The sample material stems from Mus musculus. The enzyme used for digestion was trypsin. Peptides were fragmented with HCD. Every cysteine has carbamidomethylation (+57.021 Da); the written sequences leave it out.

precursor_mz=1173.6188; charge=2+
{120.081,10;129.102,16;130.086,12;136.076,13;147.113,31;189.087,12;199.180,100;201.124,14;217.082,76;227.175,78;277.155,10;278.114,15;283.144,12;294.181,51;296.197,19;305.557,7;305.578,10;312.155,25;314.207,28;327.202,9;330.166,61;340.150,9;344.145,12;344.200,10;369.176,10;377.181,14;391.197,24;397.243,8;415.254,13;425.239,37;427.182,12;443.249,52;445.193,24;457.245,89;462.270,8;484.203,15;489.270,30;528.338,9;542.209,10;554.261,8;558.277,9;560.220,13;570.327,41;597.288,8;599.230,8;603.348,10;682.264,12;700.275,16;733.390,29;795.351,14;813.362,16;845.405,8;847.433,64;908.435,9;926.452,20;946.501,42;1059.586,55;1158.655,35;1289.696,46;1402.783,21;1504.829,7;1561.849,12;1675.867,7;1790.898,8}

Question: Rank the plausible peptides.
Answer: LISELDDGTLMVLVNYIYFK (very high)

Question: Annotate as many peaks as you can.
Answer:
mz,ion
147.113,y1
294.181,y2
457.245,y3
570.327,y4
733.390,y5
847.433,y6
946.501,y7
1059.586,y8
1158.655,y9
1289.696,y10
1402.783,y11
1675.867,y14
1790.898,y15
227.175,b2
314.207,b3
443.249,b4
129.102,y1-H2O
130.086,y1-NH3
277.155,y2-NH3
296.197,b3-H2O
425.239,b4-H2O
926.452,b9-H2O
199.180,a2
415.254,a4
189.087,internal-SE-CO
201.124,internal-IS
217.082,internal-SE
278.114,internal-NY
312.155,internal-ISE-H2O
327.202,internal-LVN
330.166,internal-ISE
344.145,internal-LDD
344.200,internal-LMV
377.181,internal-VNY
391.197,internal-NYI
445.193,internal-SELD
554.261,internal-NYIY
120.081,imm. F
136.076,imm. Y

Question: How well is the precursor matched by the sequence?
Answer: The calculated value is m/z 1173.6187, and the resulting error is +0.1 ppm.